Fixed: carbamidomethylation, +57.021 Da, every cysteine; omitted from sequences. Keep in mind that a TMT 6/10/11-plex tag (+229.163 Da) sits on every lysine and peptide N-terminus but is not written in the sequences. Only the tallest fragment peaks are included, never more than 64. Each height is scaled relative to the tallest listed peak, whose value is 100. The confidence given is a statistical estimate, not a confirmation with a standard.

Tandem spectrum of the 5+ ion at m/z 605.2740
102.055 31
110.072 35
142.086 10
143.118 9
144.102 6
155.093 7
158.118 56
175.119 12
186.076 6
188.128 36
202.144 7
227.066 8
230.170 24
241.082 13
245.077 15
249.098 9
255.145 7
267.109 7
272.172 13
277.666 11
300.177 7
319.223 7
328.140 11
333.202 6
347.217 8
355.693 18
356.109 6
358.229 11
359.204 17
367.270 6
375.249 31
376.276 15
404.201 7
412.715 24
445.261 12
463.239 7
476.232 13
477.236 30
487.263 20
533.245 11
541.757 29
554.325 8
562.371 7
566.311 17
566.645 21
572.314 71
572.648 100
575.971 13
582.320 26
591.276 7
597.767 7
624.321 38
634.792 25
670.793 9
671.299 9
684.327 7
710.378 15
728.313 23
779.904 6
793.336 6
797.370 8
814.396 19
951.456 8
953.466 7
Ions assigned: 175.119 y1 +R | 272.172 y2 +P | 359.204 y3 +S | 487.263 y4 +Q | 624.321 y5 +H | 814.396 y6 +W[Trp->Kynurenin] | 951.456 y7 +H | 476.232 y7 2+ | 591.276 y9 2+ +TE | 634.792 y10 2+ +S | 684.327 y11 2+ +V | 358.229 b1 +Q | 445.261 b2 +S | 582.320 b3 +H | 710.378 b4 +Q | 355.693 b4 2+ | 412.715 b5 2+ +N | 953.466 b6 +E | 477.236 b6 2+ | 541.757 b7 2+ +E | 728.313 b10 2+ +EED | 255.145 y2-NH3 | 797.370 y6-NH3 | 404.201 b5-NH3 2+ | 533.245 b7-NH3 2+ | 597.767 b8-NH3 2+ | 554.325 a3 | 227.066 internal-ED-H2O | 245.077 internal-ED | 249.098 internal-EH-H2O | 267.109 internal-EH | 328.140 internal-HW[Trp->Kynurenin] | 102.055 E immonium | 110.072 H immonium | 230.170 whole tag
Leading candidate: QSHQNEEEEDEAVSTEHW[Trp->Kynurenin]HQSPR
P(correct): 0.90
Competing matches: nothing close
Molecular formula: C121[13C]4H185N38[15N]O49; Error: +1.6 ppm; From protein: Histidine-rich calcium-binding protein (Hrc, Q9WVE4); Organism: Mus musculus; Neutral mass: 3021.334 Da; Residues whose order the peaks leave open: E8-D10, E11-A12, T15-E16

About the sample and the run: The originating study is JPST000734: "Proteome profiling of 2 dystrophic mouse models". Sample source (organism): Mus musculus. Experimental condition: strain: C57BL/6 background; material: tibialis anterior muscle; health: mixed: healthy and Duchenne muscular dystrophy models; time: 16 weeks of age; multiplexed genotypes: wild type, mdx, mdx52 (3 mice each); fraction: IEF fraction 62. Digestion: trypsin. Instrument: Q Exactive (fragmentation by HCD).